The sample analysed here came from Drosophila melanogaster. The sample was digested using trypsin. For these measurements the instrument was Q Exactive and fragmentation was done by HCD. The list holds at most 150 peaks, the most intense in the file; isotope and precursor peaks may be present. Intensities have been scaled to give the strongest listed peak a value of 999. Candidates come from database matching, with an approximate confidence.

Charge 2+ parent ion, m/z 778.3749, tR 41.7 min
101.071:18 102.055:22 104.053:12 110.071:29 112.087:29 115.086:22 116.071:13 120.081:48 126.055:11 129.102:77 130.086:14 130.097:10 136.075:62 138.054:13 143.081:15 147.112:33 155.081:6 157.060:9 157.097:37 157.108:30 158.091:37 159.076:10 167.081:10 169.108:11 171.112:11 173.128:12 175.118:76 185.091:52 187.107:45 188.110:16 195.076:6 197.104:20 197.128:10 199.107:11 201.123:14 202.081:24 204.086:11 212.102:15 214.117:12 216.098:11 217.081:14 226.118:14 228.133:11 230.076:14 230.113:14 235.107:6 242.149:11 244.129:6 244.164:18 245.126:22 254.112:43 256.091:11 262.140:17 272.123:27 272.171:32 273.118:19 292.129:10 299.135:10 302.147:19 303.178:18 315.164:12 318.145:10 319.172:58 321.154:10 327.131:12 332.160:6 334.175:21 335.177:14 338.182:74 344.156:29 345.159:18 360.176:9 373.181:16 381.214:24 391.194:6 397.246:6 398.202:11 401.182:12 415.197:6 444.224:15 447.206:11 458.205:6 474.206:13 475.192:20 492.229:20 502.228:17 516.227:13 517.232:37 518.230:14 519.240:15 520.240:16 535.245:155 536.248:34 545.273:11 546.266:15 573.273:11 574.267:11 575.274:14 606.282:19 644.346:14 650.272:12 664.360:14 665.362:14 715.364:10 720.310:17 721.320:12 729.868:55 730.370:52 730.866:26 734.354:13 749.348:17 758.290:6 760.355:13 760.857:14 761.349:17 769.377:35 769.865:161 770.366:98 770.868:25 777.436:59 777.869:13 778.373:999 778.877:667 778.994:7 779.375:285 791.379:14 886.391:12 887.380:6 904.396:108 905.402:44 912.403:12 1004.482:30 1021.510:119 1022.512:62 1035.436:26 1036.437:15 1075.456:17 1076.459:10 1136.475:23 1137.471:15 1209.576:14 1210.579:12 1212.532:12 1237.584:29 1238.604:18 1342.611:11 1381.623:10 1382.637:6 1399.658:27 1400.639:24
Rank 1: RGPGLYYVDSEGSR
Est. probability: 99%
Elemental formula: C67H102N20O23
Theoretical neutral mass: 1554.7427 Da
Share of listed intensity explained: 61%
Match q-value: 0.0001
Protein match: Proteasome subunit beta (Prosbeta5, Q9NHX7)
Neutral mass: 1554.735 Da
Residues whose order the peaks leave open: P3-L5, S10-E11, G12-S13
Fragment assignments: 175.118 (y1+), 319.172 (y3+), 535.245 (y5+), 650.272 (y6+), 749.348 (y7+), 912.403 (y8+), 1075.456 (y9+), 1342.611 (y12+), 1399.658 (y13+), 644.346 (b6+), 1021.510 (b9+), 1237.584 (b11+), 1381.623 (b13+), 157.108 (y1-H2O+), 158.091 (y1-NH3+), 245.126 (y2-NH3+), 302.147 (y3-NH3+), 517.232 (y5-H2O+), 197.104 (b2-NH3+), 1004.482 (b9-NH3+), 546.266 (b10-NH3++), 769.377 (prec-H2O++), 769.865 (prec-NH3++), 778.373 (prec++), 212.102 (int(GPG)), 334.175 (int(GLY)), 102.055 (immonium E), 112.087 (immonium R-NH3), 136.075 (immonium Y), 536.248 (y5+ M+1), 770.366 (prec-NH3++ M+1), 770.868 (prec-NH3++ M+2), 778.877 (prec++ M+1), 779.375 (prec++ M+2), 1022.512 (b9+ M+1), 1076.459 (y9+ M+1), 1382.637 (b13+ M+1)